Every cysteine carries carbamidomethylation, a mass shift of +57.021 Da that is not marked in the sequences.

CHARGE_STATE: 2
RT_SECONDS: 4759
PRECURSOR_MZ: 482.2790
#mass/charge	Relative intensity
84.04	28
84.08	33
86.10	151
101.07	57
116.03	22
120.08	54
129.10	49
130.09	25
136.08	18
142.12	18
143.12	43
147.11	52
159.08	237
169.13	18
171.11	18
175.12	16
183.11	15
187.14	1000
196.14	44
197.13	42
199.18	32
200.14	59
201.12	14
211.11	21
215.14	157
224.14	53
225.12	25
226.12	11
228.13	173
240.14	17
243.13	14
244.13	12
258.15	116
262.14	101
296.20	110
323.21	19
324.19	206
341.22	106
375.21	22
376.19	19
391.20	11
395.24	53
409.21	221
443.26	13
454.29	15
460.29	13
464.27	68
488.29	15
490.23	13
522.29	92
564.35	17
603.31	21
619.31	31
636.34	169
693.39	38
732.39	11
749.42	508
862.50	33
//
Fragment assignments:
ion	m/z
y1	147.11
y2	262.14
y3	409.21
y4	522.29
y5	636.34
y6	749.42
y7	862.50
b2	215.14
y1-H2O	129.10
y1-NH3	130.09
y2-H2O	244.13
y3-H2O	391.20
y5-NH3	619.31
y6-NH3	732.39
b2-H2O	197.13
a2	187.14
LN-CO internal	200.14
LN internal	228.13
LLN internal	341.22
NIF internal	375.21
IFD internal	376.19
LNIF internal	488.29
NIFD internal	490.23
imm. K-NH3	84.08
imm. L/I	86.10
imm. F	120.08
Rank 1: TLLNIFDK
Certainty: 0.99
PTMs: none
Molecular formula: C45H74N10O13
Calculated monoisotopic mass: 962.5437 Da
Precursor mass error: -0.2 ppm
Intensity explained: 69%
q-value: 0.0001
Source protein: Gamma carbonic anhydrase 2 (KIW84_050530, A0A9D4WJY9)
Species: Pisum sativum
Measured neutral mass: 962.543 Da
Residues whose order the peaks leave open: none

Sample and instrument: Species of origin: Lathyrus oleraceus. Protease used: trypsin. Which instrument? Orbitrap Eclipse.